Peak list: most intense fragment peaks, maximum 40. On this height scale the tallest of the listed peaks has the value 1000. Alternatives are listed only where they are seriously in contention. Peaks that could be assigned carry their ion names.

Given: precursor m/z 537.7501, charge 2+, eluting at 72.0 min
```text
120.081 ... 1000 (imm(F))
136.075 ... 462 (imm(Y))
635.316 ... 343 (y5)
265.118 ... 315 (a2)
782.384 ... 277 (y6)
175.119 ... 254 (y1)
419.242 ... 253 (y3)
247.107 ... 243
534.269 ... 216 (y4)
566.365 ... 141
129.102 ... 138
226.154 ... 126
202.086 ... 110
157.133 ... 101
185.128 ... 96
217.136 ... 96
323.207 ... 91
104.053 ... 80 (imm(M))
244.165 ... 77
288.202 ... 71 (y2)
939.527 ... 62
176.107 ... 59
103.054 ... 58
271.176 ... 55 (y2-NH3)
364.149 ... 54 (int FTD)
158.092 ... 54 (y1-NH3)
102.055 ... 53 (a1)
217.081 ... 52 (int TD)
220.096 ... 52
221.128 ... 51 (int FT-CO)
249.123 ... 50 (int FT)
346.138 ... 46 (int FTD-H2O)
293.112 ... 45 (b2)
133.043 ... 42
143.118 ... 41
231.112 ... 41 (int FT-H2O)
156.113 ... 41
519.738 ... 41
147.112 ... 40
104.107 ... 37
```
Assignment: EYFTDMIR
ID confidence: firm
Calculated monoisotopic mass: 1073.4852 Da | Mass error: +0.4 ppm | Matched intensity: 69% | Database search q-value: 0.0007 | From protein: DNA topoisomerase 2 (Bm5019, A0A0J9XU95) | Protein's organism: Brugia malayi | Precursor neutral mass: 1073.486 Da | Residues the ladder does not order: E1-Y2

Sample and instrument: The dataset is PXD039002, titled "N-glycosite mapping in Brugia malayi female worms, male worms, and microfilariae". Organism: Brugia malayi. Sample conditions: material: microfilariae; time: microfilariae; treatment: PNGase F deglycosylation in 18O water; extract: total tryptic peptides (no enrichment). For digestion, trypsin was used. Note that the data were acquired on Q Exactive with HCD fragmentation.